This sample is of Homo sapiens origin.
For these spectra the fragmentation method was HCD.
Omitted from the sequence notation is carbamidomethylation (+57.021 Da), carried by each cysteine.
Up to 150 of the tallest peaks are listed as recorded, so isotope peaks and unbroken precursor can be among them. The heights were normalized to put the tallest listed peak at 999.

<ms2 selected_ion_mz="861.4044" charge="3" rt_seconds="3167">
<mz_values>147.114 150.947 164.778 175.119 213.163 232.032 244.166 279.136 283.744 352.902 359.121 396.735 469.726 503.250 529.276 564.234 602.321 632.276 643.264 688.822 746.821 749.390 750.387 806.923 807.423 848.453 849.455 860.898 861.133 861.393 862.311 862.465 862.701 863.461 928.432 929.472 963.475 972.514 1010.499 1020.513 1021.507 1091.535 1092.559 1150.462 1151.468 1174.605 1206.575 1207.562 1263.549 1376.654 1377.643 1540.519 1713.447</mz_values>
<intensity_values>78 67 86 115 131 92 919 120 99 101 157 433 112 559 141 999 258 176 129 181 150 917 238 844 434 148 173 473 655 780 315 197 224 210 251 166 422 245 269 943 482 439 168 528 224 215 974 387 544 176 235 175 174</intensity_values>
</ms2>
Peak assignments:
- 564.23: b5
- 1206.58: y12
- 1020.51: y10
- 244.17: y2
- 749.39: y7
- 503.25: y5
- 1263.55: b12
- 1150.46: b11
- 1091.54: y11
- 963.48: y9
- 602.32: y6
- 750.39: y7 isotope
- 1151.47: b11 isotope
- 359.12: int(DAGD)
- 848.45: y8
- 147.11: y1
Peptide call: YSSPEPSESGELLDAGDVFVSGDPK
Match confidence: 0.99
Calculated monoisotopic mass: 2581.1708 Da; Intensity explained: 47%; Stretches of unproven order: Y1-E5, P6-E11, S21-D23